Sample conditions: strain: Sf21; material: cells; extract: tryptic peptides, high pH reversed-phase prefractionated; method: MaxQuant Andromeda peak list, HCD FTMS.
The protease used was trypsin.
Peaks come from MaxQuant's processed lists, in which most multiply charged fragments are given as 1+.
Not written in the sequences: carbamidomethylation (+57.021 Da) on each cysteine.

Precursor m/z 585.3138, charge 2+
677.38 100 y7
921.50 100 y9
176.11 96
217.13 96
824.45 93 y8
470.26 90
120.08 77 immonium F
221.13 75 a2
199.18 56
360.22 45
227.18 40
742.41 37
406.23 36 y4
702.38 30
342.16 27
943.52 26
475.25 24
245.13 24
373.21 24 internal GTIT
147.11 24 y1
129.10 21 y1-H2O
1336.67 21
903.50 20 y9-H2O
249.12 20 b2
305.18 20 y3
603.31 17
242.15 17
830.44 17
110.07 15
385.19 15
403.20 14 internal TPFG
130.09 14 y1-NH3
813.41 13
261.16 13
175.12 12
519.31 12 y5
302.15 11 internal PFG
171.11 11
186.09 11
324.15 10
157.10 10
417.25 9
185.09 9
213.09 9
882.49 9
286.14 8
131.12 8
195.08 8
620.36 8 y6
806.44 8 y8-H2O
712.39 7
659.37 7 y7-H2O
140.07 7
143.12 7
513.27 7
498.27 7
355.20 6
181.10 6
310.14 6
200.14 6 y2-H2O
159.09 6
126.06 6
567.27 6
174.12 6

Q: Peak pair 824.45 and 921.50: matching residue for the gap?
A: Observed 97.05, residue mass 97.05, matched to proline (P).

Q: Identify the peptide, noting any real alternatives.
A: FTPFGTITSAK (confidence 99%)

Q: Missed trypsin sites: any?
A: No missed sites.

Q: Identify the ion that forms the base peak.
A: It is y7 at m/z 677.38: the last 7 residues (GTITSAK), charge 1+.